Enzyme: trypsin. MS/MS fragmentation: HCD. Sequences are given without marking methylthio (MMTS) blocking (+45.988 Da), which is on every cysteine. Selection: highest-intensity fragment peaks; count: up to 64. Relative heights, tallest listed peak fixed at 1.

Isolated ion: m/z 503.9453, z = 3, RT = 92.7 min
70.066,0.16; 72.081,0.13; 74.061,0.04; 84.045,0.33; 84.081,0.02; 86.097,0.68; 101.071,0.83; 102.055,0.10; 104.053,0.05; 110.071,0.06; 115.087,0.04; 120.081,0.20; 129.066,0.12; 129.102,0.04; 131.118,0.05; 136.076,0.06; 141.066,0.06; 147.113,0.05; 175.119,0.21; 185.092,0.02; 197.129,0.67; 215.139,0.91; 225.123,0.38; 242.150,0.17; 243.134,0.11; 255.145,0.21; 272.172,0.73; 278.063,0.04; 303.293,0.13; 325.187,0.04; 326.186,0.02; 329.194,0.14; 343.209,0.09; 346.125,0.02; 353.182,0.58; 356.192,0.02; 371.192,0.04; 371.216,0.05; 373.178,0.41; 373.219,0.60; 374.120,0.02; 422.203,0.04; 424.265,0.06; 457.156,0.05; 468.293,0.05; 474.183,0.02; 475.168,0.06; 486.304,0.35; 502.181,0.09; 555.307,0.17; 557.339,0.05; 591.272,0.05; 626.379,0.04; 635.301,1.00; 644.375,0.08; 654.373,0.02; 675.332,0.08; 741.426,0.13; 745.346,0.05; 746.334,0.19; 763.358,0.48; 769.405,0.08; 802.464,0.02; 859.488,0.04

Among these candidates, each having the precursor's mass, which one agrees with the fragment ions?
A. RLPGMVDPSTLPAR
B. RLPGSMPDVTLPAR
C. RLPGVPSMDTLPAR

A: RLPGMVDPSTLPAR. The matched b and y ions number 10 for A, 4 for B and 4 for C.

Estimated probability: 90%
Next best: RLPGMVDPSTLAPR, 5%
What each peak is for the leading candidate: 175.12 is y1 +R, 343.21 is y3 +PA, 557.34 is y5 +TL, 644.38 is y6 +S, 741.43 is y7 +P, 371.22 is y7(2+), 424.27 is b4, 555.31 is b5 +M, 654.37 is b6 +V, 769.41 is b7 +D, 326.19 is y3-NH3, 626.38 is a6, 70.07 is imm. P, 72.08 is imm. V, 74.06 is imm. T, 86.10 is imm. L/I, 104.05 is imm. M
Probable co-eluting peptide: ELQCLTPR (2+), giving 243.13 is b2, 272.17 is y2, 371.19 is b3, 373.22 is y3, 486.30 is y4, 635.30 is y5, 763.36 is y6